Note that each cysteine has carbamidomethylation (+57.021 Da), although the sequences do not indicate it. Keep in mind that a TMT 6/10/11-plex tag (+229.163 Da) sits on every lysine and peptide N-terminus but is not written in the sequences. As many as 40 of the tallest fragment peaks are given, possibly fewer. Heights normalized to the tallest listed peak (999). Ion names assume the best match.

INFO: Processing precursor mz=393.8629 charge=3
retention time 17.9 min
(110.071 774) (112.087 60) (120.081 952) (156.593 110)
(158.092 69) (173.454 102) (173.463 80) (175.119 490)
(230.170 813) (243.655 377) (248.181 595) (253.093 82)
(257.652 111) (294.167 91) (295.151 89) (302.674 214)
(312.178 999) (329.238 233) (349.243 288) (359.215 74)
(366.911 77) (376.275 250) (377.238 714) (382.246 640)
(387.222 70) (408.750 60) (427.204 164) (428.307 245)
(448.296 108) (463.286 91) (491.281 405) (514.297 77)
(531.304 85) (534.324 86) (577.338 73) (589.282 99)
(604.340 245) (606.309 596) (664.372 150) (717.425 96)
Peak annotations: 110.071 immonium H, 112.087 immonium R-NH3, 120.081 immonium F, 156.593 y2++, 158.092 y1-NH3+, 175.119 y1+, 230.170 tag ion, 253.093 internal DH, 294.167 y2-H2O+, 295.151 y2-NH3+, 312.178 y2+, 349.243 a1+, 377.238 b1+, 427.204 y3+, 463.286 a2+, 491.281 b2+, 589.282 b3-NH3+, 606.309 b3+
Proposed peptides: {"FNDFDHR": "near certain"}
Elemental formula: C50[13C]4H75N14[15N]O15; Theoretical neutral mass: 1178.5672 Da; Error: -0.2 ppm; Intensity explained: 63%; Backbone bonds with an ion: 6 of 6; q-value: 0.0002; Source protein: SAFB-like transcription modulator (SLTM, Q9NWH9); Position in protein: 768-774; Species: Homo sapiens; Observed mass: 1178.567 Da; Residues the ladder does not order: none

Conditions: The analysed material came from Homo sapiens. Proteins were digested with trypsin. Precursors were fragmented using HCD; instrument: Orbitrap Fusion.